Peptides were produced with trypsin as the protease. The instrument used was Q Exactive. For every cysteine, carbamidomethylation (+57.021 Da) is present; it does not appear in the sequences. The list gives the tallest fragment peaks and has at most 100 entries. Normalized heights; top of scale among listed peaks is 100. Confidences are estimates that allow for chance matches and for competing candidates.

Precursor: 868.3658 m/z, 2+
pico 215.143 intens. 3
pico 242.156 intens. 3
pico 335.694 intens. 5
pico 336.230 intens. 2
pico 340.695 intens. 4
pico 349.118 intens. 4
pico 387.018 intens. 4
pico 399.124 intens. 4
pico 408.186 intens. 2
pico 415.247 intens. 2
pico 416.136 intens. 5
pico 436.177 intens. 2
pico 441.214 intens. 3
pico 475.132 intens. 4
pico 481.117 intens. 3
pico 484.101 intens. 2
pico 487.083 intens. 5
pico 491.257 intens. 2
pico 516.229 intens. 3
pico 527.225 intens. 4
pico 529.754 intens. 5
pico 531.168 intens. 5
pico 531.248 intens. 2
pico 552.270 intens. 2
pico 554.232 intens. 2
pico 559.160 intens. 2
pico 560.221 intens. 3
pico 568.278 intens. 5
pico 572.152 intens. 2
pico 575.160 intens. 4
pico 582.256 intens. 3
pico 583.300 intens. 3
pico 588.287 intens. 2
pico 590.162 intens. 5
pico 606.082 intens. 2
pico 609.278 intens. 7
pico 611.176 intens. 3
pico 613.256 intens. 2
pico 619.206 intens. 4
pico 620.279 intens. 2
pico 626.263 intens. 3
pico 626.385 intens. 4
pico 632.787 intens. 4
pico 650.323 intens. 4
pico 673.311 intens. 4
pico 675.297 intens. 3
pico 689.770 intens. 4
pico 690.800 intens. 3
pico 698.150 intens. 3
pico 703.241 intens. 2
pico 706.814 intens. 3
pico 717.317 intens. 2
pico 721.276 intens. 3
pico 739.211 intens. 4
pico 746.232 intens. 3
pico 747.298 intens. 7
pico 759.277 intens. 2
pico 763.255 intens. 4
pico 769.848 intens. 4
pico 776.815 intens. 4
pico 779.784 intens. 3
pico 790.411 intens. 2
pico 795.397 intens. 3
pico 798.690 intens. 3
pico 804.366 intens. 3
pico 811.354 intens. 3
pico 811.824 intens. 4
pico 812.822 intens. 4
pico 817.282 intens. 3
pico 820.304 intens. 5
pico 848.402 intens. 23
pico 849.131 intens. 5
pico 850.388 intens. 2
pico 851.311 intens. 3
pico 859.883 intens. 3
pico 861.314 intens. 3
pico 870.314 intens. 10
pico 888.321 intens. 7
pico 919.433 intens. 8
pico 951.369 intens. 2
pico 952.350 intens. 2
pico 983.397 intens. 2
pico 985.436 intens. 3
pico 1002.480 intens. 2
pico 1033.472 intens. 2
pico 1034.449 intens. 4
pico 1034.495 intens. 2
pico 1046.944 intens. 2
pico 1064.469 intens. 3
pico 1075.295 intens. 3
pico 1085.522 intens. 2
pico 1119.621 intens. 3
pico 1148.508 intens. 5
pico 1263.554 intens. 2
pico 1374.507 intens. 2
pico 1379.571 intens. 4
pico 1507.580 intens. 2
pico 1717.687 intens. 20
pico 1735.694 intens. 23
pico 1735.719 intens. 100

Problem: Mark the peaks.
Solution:
| m/z | ion |
|---|---|
| 441.214 | y(3) +EHR |
| 588.287 | y(4) +F |
| 848.402 | y(6) +PY |
| 919.433 | y(7) +A |
| 1033.472 | y(8) +N |
| 1148.508 | y(9) +D |
| 747.298 | y(12)^2 +DDN[Deamidated] |
| 811.824 | y(13)^2 +E |
| 703.241 | b(6) |
| 817.282 | b(7) +N |
| 888.321 | b(8) +A |
| 870.314 | b(8)-H2O |
| 1735.719 | prec |

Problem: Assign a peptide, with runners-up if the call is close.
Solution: IEDDN[Deamidated]DNAPYFEHR, probability 95%